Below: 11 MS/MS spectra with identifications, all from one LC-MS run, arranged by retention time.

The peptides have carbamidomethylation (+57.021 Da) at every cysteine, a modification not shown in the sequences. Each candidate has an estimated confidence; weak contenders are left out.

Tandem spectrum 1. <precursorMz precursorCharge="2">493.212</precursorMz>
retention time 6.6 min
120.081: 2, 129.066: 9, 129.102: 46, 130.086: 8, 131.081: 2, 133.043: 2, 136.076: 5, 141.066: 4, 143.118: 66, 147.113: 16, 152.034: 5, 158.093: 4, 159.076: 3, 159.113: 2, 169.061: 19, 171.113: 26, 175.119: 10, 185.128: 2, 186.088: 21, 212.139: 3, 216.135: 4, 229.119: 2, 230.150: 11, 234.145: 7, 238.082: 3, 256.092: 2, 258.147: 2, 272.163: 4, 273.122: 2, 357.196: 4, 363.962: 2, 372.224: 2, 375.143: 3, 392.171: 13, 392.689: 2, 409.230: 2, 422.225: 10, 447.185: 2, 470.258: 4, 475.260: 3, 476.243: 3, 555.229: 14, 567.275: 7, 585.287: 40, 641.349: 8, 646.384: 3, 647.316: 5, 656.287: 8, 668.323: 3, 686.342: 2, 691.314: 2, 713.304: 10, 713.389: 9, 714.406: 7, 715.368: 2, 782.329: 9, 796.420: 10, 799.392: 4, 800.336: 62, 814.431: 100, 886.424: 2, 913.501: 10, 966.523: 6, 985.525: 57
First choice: GQSGTYGCR (prob. 99%)
Identified fragments: Imm-C(cam) at 133.043; Imm-Y at 136.076; a2 at 158.093; b2-17 at 169.061; y1 at 175.119; b2 at 186.088; b3-17 at 256.092; b3 at 273.122; y3-17 at 375.143; y3 at 392.171; y4 at 555.229; y5 at 656.287; y6 at 713.304; y7-18 at 782.329; y7 at 800.336

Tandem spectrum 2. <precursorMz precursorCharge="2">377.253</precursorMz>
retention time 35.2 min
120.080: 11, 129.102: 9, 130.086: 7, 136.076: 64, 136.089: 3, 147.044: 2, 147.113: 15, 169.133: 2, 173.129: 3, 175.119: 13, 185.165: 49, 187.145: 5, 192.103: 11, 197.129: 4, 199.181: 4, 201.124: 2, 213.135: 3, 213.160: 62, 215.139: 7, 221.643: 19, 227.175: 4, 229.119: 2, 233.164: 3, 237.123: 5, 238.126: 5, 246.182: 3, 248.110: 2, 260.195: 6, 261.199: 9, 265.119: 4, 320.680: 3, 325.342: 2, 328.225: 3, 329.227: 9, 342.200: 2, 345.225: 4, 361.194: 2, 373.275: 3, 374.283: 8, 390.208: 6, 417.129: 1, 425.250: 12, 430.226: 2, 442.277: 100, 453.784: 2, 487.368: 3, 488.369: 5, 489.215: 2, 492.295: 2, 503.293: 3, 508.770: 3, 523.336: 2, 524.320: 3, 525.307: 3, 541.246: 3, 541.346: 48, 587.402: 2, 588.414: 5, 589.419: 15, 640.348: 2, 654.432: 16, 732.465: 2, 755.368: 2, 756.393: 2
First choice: VLVPGIR (prob. 95%)
Identified fragments: internal-VP-28 at 169.133; y1 at 175.119; a2 at 185.165; internal-VP at 197.129; b2 at 213.160; y4^2+ at 221.643; y3 at 345.225; y4-17 at 425.250; y4 at 442.277; y5-17 at 524.320; y5 at 541.346; y6 at 654.432

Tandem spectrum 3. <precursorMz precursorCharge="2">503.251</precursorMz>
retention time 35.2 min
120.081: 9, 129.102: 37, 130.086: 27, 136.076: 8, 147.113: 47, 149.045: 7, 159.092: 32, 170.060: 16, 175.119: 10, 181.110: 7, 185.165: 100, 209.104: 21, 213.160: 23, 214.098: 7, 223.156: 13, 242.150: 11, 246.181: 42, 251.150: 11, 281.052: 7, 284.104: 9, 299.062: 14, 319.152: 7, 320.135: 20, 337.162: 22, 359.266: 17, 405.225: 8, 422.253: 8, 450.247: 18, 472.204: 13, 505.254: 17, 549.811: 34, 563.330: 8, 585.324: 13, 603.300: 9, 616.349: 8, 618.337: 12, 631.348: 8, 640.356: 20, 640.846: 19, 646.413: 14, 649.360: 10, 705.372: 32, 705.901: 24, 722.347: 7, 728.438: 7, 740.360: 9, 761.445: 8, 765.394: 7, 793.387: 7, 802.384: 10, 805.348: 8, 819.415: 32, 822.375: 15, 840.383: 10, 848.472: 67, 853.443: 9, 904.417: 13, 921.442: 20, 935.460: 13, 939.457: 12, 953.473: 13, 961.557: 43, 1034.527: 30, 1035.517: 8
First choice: WNSLCLGR (prob. 90%)
Identified fragments: Imm-W at 159.092; y1 at 175.119; b2-17 at 284.104; y4 at 505.254; y5 at 618.337; y6 at 705.372; y7-17 at 802.384; y7 at 819.415
Apparently also in the isolation window: VLQAHISDTSVIVK/3 at m/z 503.96, with y1 at 147.113; b2 at 213.160; y2 at 246.181; y3 at 359.266; y6 at 646.413; y7 at 761.445; y8 at 848.472; y9 at 961.557

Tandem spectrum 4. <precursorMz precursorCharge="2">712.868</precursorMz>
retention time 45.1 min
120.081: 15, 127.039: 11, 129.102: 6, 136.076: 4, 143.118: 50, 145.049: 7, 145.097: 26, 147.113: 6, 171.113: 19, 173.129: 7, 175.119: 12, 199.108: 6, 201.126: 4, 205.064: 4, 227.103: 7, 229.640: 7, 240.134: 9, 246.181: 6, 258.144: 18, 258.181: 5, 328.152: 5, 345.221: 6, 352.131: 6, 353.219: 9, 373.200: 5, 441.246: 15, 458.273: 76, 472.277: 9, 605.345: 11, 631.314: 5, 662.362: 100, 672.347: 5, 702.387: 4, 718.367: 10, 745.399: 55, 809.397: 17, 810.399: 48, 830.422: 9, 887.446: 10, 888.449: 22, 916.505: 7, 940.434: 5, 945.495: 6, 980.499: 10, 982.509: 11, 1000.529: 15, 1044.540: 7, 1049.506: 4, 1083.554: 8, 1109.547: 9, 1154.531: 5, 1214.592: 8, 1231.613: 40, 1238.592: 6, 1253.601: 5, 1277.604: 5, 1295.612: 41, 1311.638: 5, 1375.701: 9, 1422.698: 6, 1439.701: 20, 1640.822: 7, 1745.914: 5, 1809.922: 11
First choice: LPMTFQSCVITK (prob. 90%)
Identified fragments: Imm-F at 120.081; y1-18 at 129.102; y1 at 147.113; b6 at 718.367; y8 at 982.509; y9 at 1083.554; y10 at 1214.592; y11 at 1311.638
Apparently also in the isolation window: TPEVTCVVVDVSHEDPEVK/3 at m/z 713.68, with b2 at 199.108; y2 at 246.181; b3 at 328.152; y4 at 472.277; y8 at 940.434; y10 at 1154.531; y11 at 1253.601

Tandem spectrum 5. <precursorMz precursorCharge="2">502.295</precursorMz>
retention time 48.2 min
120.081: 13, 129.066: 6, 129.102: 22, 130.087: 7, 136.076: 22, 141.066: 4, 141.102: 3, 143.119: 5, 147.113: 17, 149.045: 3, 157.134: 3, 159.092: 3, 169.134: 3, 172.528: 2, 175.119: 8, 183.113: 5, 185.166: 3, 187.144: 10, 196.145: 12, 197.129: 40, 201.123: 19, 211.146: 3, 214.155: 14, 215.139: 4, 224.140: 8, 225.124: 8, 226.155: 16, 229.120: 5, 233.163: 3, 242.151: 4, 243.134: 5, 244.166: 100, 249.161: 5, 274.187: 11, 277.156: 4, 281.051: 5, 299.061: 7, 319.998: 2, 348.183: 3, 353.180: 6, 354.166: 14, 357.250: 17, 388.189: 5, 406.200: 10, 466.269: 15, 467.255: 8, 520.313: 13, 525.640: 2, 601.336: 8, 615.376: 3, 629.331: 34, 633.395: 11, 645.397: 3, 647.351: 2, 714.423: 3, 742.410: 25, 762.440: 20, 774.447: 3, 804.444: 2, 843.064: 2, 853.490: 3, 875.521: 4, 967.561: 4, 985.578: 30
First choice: QLELYLPK (prob. 99%)
Identified fragments: y1-18 at 129.102; y1-17 at 130.087; Imm-Y at 136.076; y1 at 147.113; internal-LP at 211.146; a2 at 214.155; internal-LE-28 at 215.139; b2-18 at 224.140; b2-17 at 225.124; y2-18 at 226.155; b2 at 242.151; internal-LE at 243.134; y2 at 244.166; internal-LY-28 at 249.161; internal-LY at 277.156; b3-18 at 353.180; b3-17 at 354.166; y3 at 357.250; internal-ELY-18 at 388.189; internal-ELY at 406.200; b4-18 at 466.269; b4-17 at 467.255; y4 at 520.313; b5-18 at 629.331; y5 at 633.395; b6-18 at 742.410; y6 at 762.440; y7 at 875.521

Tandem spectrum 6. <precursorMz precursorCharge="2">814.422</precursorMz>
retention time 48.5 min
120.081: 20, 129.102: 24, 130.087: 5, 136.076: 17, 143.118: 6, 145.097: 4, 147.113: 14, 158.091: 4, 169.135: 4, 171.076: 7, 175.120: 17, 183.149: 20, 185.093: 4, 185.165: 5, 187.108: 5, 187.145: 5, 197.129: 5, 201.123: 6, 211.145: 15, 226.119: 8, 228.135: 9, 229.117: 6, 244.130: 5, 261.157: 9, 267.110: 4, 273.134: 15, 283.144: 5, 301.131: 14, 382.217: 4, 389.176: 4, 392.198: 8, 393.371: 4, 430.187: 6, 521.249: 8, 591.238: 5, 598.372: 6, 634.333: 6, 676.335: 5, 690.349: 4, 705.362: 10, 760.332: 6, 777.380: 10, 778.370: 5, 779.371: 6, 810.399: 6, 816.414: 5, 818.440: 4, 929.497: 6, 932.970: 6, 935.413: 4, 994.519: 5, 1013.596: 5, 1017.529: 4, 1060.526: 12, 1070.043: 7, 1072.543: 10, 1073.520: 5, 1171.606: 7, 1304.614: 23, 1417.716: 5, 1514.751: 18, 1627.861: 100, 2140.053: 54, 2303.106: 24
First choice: LPIDENQLALEMNK (prob. 99%)
Identified fragments: y1-18 at 129.102; y1-17 at 130.087; y1 at 147.113; a2 at 183.149; b2 at 211.145; y2-17 at 244.130; y2 at 261.157; y3 at 392.198; y4 at 521.249; y5 at 634.333; y6 at 705.362; b7 at 810.399; y7 at 818.440; b9 at 994.519; y9 at 1060.526; y11 at 1304.614; y12 at 1417.716; y13 at 1514.751

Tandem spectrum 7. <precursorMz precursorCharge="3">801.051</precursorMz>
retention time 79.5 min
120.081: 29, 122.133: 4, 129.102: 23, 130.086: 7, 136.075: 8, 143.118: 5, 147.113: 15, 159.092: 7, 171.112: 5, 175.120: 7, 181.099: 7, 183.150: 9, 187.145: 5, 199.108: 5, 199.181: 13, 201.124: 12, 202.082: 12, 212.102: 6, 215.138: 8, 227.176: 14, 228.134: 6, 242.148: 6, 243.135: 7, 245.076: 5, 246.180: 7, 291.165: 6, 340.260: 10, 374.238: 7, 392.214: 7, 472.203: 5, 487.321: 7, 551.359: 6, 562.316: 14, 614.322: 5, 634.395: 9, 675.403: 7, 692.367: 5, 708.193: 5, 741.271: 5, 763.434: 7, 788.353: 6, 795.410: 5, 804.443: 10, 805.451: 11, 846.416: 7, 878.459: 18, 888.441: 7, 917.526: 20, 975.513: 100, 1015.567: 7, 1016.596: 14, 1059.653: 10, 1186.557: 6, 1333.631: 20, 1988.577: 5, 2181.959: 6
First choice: SNMGFGFTIIGGDEPDEFLQVK (prob. 90%)
Identified fragments: Imm-F at 120.081; y1-18 at 129.102; y1-17 at 130.086; internal-IG-28 at 143.118; y1 at 147.113; internal-IG at 171.112; internal-TI-28 at 187.145; internal-II-28 at 199.181; b2 at 202.082; internal-TI at 215.138; internal-II at 227.176; internal-QV at 228.134; internal-LQ at 242.148; internal-DE at 245.076; y2 at 246.180; y3 at 374.238; y4 at 487.321; y5 at 634.395; y6 at 763.434; y7 at 878.459; y8 at 975.513; y12 at 1333.631

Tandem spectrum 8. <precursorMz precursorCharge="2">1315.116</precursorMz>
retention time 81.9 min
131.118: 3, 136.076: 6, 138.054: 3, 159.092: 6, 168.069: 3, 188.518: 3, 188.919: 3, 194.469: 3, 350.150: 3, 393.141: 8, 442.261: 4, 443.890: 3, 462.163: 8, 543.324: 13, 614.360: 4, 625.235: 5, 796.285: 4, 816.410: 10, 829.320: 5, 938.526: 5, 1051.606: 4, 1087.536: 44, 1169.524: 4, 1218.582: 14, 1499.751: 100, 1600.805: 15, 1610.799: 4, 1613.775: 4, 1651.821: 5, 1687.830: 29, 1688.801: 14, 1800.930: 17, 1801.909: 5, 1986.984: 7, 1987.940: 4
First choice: NDYSYWLSTPALMPMNMAPITGR (prob. 90%)
Identified fragments: Imm-Y at 136.076; Imm-W at 159.092; internal-YW at 350.150; b3 at 393.141; b4-18 at 462.163; y5 at 543.324; y6 at 614.360; b5-18 at 625.235; b6 at 829.320; y10 at 1087.536; y11 at 1218.582; y14 at 1499.751; y15 at 1600.805; y16 at 1687.830; y17 at 1800.930; y18 at 1986.984

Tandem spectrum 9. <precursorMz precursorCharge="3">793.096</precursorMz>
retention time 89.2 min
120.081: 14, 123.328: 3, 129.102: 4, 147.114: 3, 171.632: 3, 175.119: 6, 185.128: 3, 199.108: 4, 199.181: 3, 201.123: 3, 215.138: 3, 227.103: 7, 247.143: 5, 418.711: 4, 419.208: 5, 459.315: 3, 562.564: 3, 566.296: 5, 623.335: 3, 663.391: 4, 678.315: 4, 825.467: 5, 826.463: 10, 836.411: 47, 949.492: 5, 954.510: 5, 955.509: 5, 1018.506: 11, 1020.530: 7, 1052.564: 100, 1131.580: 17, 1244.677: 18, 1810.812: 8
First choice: LASADHFYLLLLAIPCYQLR (prob. 90%)
Identified fragments: Imm-F at 120.081; y1 at 175.119; b2 at 185.128; y6^2+ at 418.711; b10^2+ at 566.296; y6 at 836.411; y7 at 949.492; b9 at 1018.506; y8 at 1020.530; b10 at 1131.580; b11 at 1244.677

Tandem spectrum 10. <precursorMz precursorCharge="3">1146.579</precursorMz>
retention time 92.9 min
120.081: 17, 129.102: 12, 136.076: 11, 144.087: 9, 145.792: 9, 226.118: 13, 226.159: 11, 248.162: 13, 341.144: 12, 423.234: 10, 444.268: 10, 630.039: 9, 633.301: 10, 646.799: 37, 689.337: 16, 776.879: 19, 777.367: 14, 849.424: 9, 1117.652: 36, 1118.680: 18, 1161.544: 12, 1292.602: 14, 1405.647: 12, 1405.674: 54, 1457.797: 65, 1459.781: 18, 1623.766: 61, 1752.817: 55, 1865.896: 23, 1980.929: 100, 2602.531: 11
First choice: KPGSPWENVCHLFAELDPDQPAGAIVTFITK (prob. 90%)
Identified fragments: Imm-F at 120.081; y1-18 at 129.102; internal-QP at 226.118; b2 at 226.159; y2 at 248.162; internal-PDQ at 341.144; b11^2+ at 646.799; b13^2+ at 776.879; y11 at 1117.652; b11 at 1292.602; b12 at 1405.674; y14 at 1457.797; b14 at 1623.766; b15 at 1752.817; b16 at 1865.896; b17 at 1980.929

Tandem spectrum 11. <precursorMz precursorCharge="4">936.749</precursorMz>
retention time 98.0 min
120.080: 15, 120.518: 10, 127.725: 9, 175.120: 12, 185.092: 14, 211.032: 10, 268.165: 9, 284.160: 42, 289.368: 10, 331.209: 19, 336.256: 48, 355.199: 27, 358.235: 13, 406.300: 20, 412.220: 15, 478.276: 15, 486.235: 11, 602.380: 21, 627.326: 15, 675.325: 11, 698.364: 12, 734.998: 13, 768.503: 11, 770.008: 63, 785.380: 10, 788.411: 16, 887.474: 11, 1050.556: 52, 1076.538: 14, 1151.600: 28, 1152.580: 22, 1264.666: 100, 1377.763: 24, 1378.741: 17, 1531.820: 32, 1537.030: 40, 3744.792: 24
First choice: [Acetyl]-AAVAGSGAAAAPSSLLLVVGSEFGSPGLLTYVLEELER (prob. 90%)
Identified fragments: Imm-F at 120.080; y1 at 175.120; b2 at 185.092; internal-PGL at 268.165; b3 at 284.160; b4 at 355.199; b5 at 412.220; y5 at 675.325; y6 at 788.411; y7 at 887.474; y8 at 1050.556; y9 at 1151.600; y10 at 1264.666; y11 at 1377.763; y13 at 1531.820

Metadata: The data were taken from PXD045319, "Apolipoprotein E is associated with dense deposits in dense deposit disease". Material from Homo sapiens was analysed. Sample details: material: laser-microdissected glomeruli (FFPE kidney biopsy). The peptides come from proteins digested with trypsin.